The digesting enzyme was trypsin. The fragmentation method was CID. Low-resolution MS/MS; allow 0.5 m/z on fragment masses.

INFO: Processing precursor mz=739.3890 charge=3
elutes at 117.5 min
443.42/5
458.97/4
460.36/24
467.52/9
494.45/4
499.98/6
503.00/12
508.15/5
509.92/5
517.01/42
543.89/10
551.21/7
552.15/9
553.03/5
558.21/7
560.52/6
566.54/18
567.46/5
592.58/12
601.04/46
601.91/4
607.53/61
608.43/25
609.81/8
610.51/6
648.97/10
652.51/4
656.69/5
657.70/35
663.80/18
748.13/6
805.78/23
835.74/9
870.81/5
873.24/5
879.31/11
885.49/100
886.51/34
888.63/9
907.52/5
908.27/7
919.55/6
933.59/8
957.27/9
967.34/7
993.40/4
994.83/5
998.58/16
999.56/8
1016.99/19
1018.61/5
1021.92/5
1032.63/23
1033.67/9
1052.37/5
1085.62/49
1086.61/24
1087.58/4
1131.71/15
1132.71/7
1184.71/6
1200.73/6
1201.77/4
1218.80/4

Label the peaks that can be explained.
460.36 is y4; 607.53 is y5 +F; 885.49 is y7 +YD; 998.58 is y8 +I; 1085.62 is y9 +S; 1184.71 is y10 +V; 1016.99 is y18^2+; 933.59 is b9; 467.52 is b9^2+; 1032.63 is b10 +V; 517.01 is b10^2+; 1131.71 is b11 +V; 566.54 is b11^2+; 1218.80 is b12 +S; 609.81 is b12^2+; 748.13 is b14^2+ +IY; 805.78 is b15^2+ +D; 879.31 is b16^2+ +F; 907.52 is b17^2+ +G; 957.27 is b18^2+ +V; 494.45 is b5-17; 1200.73 is b12-18; 601.04 is b12-18^2+; 657.70 is b13-18^2+; 886.51 is y7 isotope; 999.56 is y8 isotope; 1033.67 is b10 isotope; 1086.61 is y9 isotope; 1132.71 is b11 isotope; 1201.77 is b12-18 isotope

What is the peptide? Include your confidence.
IAVNLNHGNVVSIYDFGVER (99%)

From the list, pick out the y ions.
y4, y5, y7, y8, y9, y10 and y18.

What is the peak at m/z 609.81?
m/z 609.81 is labelled b12^2+, which refers to the first 12 residues (IAVNLNHGNVVS), charge 2+.

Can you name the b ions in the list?
b9, b10, b11, b12, b14, b15, b16, b17 and b18.